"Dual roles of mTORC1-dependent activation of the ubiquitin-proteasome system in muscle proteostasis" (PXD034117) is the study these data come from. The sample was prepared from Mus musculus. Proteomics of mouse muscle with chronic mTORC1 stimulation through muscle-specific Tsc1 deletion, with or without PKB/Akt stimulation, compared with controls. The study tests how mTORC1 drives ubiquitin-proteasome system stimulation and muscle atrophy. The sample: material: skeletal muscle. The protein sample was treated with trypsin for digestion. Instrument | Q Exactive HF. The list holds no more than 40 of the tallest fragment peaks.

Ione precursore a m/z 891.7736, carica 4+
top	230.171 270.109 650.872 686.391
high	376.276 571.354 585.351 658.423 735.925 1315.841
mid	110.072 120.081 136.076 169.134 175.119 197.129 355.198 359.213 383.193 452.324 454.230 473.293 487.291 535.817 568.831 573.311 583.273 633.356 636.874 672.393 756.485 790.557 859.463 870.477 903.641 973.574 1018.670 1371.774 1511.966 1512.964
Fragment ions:
m/z 376.276: y1 +K(+229.16)
m/z 790.557: y3 +GK(+229.16)
m/z 903.641: y4 +L
m/z 452.324: y4++
m/z 1018.670: y5 +D
m/z 1315.841: y8 +PSL
m/z 658.423: y8++
m/z 1511.966: y10 +PV
m/z 756.485: y10++
m/z 571.354: y12+++ +AE
m/z 359.213: b1 +(+229.16)-E
m/z 973.574: b4 +QK(+229.16)E
m/z 487.291: b4++
m/z 535.817: b5++ +P
m/z 585.351: b6++ +V
m/z 650.872: b7++ +M
m/z 1371.774: b8 +A
m/z 686.391: b8++
m/z 735.925: b9++ +V
m/z 870.477: b12++ +PGD
m/z 169.134: int PV-CO
m/z 197.129: int PV
m/z 270.109: int PGD
m/z 383.193: int PGDL
m/z 454.230: int PGDLA
m/z 583.273: int PGDLAE
m/z 230.171: cleaved tag
m/z 1512.964: y10 iso1
Putative peptide: (+229.16)-EQK(+229.16)EPVMAVPGDLAEPVPSLDLGK(+229.16)K(+229.16)
Estimated probability: 0.99
Runners-up: n/a
PTMs: a TMT 6/10/11-plex tag on the N-terminus, a TMT 6/10/11-plex tag on K3, a TMT 6/10/11-plex tag on K24 and a TMT 6/10/11-plex tag on K25
Precursor mass error: +5.5 ppm
Bonds covered: 15 of 24
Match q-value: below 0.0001
Protein: Myozenin-3 (Myoz3, Q8R4E4)
Residues: 5-29
Organism: Mus musculus
Observed mass: 3563.065 Da
Residues the ladder does not order: Q2-E4, P10-D12, A14-E15, P16-V17, P18-L20, G23-K24